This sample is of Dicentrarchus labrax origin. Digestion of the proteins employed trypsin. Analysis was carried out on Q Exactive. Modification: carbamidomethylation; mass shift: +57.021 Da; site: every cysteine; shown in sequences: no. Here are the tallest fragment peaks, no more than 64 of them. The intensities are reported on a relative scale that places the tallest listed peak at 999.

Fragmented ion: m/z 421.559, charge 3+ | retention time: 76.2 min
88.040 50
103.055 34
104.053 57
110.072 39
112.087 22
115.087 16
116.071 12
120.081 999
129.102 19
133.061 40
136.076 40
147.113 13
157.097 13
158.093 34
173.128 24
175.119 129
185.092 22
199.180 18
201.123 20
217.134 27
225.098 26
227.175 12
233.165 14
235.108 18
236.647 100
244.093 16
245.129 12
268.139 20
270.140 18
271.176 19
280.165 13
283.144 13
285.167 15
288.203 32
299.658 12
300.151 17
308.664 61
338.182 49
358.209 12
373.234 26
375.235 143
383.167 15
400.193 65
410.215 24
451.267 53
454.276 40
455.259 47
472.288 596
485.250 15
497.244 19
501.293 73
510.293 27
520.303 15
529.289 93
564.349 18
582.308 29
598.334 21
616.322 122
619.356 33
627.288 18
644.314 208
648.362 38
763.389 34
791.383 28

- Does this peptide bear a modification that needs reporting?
  Nope.

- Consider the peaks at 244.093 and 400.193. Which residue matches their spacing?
  The interval measures 156.100 and matches arginine (R), residue mass 156.101.

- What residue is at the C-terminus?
  Arginine, i.e. R.

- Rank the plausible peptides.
  DQRPFFPSLR 0.99

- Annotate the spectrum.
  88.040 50 a1
103.055 34 n/a
104.053 57 n/a
110.072 39 n/a
112.087 22 immonium R-NH3
115.087 16 n/a
116.071 12 n/a
120.081 999 immonium F
129.102 19 n/a
133.061 40 n/a
136.076 40 n/a
147.113 13 n/a
157.097 13 internal-PS-CO
158.093 34 y1-NH3
173.128 24 internal-SL-CO
175.119 129 y1
185.092 22 internal-PS
199.180 18 n/a
201.123 20 internal-SL
217.134 27 internal-PF-CO
225.098 26 n/a
227.175 12 n/a
233.165 14 n/a
235.108 18 n/a
236.647 100 y4++
244.093 16 b2
245.129 12 internal-PF
268.139 20 n/a
270.140 18 n/a
271.176 19 y2-NH3
280.165 13 n/a
283.144 13 n/a
285.167 15 internal-QR
288.203 32 y2
299.658 12 n/a
300.151 17 n/a
308.664 61 n/a
338.182 49 n/a
358.209 12 y3-NH3
373.234 26 n/a
375.235 143 y3
383.167 15 b3-NH3
400.193 65 b3
410.215 24 n/a
451.267 53 n/a
454.276 40 y4-H2O
455.259 47 y4-NH3
472.288 596 y4
485.250 15 n/a
497.244 19 b4
501.293 73 n/a
510.293 27 y8++
520.303 15 n/a
529.289 93 internal-QRPF
564.349 18 n/a
582.308 29 n/a
598.334 21 n/a
616.322 122 a5
619.356 33 y5
627.288 18 b5-NH3
644.314 208 b5
648.362 38 n/a
763.389 34 a6
791.383 28 b6

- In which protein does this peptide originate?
  SEC24 homolog A, COPII coat complex component (sec24a, A0A8C4GNT7), residues 1124 to 1133.